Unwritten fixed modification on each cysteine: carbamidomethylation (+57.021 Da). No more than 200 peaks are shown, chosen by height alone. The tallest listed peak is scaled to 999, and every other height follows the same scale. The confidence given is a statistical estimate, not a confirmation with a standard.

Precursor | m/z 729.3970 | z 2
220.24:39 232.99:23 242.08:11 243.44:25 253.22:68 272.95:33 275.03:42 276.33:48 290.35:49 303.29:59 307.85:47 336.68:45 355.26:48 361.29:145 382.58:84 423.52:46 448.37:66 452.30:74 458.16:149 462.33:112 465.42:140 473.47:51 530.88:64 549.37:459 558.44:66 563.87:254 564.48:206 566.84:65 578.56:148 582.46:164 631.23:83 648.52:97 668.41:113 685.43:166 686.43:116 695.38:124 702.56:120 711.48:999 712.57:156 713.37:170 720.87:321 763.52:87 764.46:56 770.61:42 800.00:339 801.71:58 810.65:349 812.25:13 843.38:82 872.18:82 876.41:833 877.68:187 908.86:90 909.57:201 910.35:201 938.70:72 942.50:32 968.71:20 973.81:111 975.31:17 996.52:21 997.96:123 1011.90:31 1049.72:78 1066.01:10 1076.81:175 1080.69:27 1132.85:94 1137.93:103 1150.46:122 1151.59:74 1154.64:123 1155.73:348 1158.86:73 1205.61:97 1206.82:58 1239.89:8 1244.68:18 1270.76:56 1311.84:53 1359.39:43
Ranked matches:
- [+26.0157]-LLETVIDVSTADR: very likely, 90%
PTMs: an acetaldehyde adduct on the N-terminus; Cleavages seen: 9 of 12; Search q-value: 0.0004; Protein: Gem-associated protein 4 (GEMIN4, P57678); Position in protein: 457-469; Observed mass: 1456.779 Da; Order not shown by the fragments: L1-L2, T4-V5, D12-R13
Matched peaks: 253.22 b2, 290.35 y2, 361.29 y3, 382.58 y7 2+ or b3, 462.33 y4, 465.42 b4-H2O, 549.37 y5, 564.48 b5-H2O, 582.46 b5, 648.52 y6, 695.38 b6, 720.87 precursor-H2O 2+, 763.52 y7, 764.46 y7 M+1, 810.65 b7, 876.41 y8, 909.57 b8, 968.71 a9, 996.52 b9, 1076.81 y10, 1205.61 y11

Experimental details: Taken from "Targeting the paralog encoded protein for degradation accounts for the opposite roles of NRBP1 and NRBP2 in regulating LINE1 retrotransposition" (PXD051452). The sample originates from Homo sapiens. Enzyme: trypsin. Fragment tolerance: 0.5 m/z.